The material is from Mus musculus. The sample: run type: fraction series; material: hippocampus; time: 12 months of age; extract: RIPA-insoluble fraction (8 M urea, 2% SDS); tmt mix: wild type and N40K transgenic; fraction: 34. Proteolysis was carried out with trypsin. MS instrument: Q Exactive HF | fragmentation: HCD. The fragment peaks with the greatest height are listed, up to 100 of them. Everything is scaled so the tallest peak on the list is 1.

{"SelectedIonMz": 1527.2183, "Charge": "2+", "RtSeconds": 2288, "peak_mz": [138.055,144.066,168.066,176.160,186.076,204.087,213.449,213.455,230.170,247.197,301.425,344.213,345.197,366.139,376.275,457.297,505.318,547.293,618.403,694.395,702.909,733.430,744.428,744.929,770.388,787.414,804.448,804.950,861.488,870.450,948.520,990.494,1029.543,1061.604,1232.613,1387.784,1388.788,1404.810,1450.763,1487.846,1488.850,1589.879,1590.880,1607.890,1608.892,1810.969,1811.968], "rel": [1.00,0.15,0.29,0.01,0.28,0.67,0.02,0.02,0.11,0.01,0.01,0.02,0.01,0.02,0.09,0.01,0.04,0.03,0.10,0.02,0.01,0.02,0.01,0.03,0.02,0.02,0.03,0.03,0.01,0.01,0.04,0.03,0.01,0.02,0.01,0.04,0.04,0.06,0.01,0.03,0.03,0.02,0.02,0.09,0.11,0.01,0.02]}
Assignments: 138.055 (HexNAc fragment), 144.066 (HexNAc fragment), 168.066 (HexNAc-2H2O), 186.076 (HexNAc-H2O), 204.087 (HexNAc), 230.170 (tag ion), 344.213 (b1), 366.139 (HexHexNAc), 376.275 (y1), 457.297 (b2), 505.318 (y2), 618.403 (y3), 702.909 (Y0++), 733.430 (y4), 770.388 (b5-NH3), 787.414 (b5), 804.448 (Y1++), 804.950 (Y1++ isotope), 861.488 (y5), 948.520 (y6), 1029.543 (b7), 1061.604 (y7), 1404.810 (Y0), 1607.890 (Y1), 1608.892 (Y1 isotope), 1810.969 (Y2), 1811.968 (Y2 isotope)
Candidates, best first:
* (+229.16)-NISQDLEK(+229.16) with an N-glycan of about 1648 Da, composition not settled, taking the precursor as the M+1 isotope peak (prob. 90%)
Neutral mass: 3052.422 Da